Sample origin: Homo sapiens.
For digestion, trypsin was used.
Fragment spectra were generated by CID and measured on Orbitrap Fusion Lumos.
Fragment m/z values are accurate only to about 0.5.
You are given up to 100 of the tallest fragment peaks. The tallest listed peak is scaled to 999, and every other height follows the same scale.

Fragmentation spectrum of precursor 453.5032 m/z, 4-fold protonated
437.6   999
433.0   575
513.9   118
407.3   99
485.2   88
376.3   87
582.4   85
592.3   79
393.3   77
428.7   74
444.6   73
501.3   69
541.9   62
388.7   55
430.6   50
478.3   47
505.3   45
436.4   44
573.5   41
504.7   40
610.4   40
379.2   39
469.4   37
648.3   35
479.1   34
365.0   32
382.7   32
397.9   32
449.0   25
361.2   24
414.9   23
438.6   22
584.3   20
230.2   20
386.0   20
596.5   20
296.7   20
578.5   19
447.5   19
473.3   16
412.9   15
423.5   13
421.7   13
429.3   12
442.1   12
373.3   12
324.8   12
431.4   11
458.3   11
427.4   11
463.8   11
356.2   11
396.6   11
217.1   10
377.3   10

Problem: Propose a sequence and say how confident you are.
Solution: (tmt)-EAAM(ox)HALLHSEK(tmt) - very high, 99%

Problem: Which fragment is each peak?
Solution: 376.3: y1, 377.3: y1 isotope, 407.3: b9+++, 428.7: b6++, 437.6: y9+++, 478.3: y6++, 485.2: b7++ or y11+++, 501.3: b3, 505.3: y2, 513.9: y7++, 541.9: b8++, 582.4: y8++, 592.3: y3, 610.4: b9++, 648.3: b4

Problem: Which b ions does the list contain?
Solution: b3, b4, b6, b8 and b9.

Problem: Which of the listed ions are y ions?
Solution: y1, y2, y3, y6, y7, y8 and y9.